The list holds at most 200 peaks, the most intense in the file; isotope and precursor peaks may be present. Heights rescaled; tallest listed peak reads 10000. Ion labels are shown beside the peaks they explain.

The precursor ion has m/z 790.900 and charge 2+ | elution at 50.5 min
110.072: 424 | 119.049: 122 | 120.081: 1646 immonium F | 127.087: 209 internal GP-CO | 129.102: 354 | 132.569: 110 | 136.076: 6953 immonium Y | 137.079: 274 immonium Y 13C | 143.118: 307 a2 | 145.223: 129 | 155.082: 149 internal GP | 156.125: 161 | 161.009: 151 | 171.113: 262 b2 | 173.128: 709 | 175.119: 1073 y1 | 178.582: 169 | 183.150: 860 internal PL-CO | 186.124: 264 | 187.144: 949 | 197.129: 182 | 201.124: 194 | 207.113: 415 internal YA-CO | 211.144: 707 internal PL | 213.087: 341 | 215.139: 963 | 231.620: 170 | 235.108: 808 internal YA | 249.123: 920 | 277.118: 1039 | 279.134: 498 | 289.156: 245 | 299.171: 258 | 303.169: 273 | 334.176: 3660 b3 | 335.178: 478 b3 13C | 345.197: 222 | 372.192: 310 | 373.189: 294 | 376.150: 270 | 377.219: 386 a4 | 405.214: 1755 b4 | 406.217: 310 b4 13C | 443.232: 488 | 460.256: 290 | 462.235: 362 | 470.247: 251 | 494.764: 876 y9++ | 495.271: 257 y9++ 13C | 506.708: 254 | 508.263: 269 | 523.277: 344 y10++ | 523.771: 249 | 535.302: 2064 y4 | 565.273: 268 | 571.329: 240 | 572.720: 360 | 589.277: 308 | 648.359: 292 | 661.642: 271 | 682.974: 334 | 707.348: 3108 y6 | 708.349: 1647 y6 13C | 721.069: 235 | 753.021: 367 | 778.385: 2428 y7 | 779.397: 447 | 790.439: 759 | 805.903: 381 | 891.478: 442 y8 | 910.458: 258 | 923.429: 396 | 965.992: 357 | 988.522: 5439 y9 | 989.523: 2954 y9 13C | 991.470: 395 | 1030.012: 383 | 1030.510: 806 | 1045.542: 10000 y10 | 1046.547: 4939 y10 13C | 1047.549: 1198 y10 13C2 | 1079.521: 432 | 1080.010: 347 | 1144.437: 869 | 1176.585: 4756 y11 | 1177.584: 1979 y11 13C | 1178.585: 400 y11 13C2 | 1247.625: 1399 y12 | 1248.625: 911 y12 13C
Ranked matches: {"GLYAMGPLAGDNFVR": "99%"}
Elemental formula: C71H109N19O20S
Theoretical neutral mass: 1579.7817 Da
Bonds covered: 10 of 14
Protein match: Oxidative stress-induced growth inhibitor 1 (OSGIN1, Q9UJX0)
Residues: 441-455
Taxon: Homo sapiens
Residues whose order the peaks leave open: G1-L2, G10-D11, N12-V14

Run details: The biological source of the sample is Homo sapiens. Peptides were fragmented with HCD.